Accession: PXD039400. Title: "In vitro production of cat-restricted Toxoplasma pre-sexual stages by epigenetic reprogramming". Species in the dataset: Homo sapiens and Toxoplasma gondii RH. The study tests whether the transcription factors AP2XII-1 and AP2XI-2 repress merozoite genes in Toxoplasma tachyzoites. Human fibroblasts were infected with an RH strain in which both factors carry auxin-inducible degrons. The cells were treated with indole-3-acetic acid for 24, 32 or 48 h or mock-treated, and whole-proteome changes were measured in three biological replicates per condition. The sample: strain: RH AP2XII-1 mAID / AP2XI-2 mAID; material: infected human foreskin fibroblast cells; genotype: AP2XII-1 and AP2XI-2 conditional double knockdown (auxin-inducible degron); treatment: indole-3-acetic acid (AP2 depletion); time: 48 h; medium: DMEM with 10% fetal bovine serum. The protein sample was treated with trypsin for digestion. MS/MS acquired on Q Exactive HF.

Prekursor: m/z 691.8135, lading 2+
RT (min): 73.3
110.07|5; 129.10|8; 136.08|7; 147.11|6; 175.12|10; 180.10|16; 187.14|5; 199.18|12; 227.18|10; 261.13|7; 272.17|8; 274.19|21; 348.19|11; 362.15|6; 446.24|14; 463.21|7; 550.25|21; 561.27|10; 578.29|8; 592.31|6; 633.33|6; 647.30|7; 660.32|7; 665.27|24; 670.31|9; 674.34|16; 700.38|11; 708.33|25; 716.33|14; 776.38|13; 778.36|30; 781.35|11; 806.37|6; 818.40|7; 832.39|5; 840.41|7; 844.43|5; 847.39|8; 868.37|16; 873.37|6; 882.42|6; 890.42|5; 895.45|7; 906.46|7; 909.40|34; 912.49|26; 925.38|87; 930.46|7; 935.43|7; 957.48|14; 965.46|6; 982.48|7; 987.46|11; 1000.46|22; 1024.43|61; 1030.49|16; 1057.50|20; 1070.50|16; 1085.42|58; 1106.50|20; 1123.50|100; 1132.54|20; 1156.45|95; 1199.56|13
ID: LLAC(cam)GC(cam)FDGDVR, probability 0.99
Modified residues: carbamidomethylation on C4 and carbamidomethylation on C6
Formula: C57H91N17O19S2
Calculated monoisotopic mass: 1381.6119 Da
Mass error: +0.4 ppm
Bond coverage: 9 of 11
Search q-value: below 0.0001
Species: Toxoplasma gondii
Precursor neutral mass: 1381.612 Da
Order not shown by the fragments: G9-D10
Annotated peaks:
ion	m/z
y10	1156.45
y8	925.38
y9	1085.42
y6	708.33
y2	274.19
y7	868.37
y4	446.24
a2	199.18
y5	561.27
b2	227.18
y1	175.12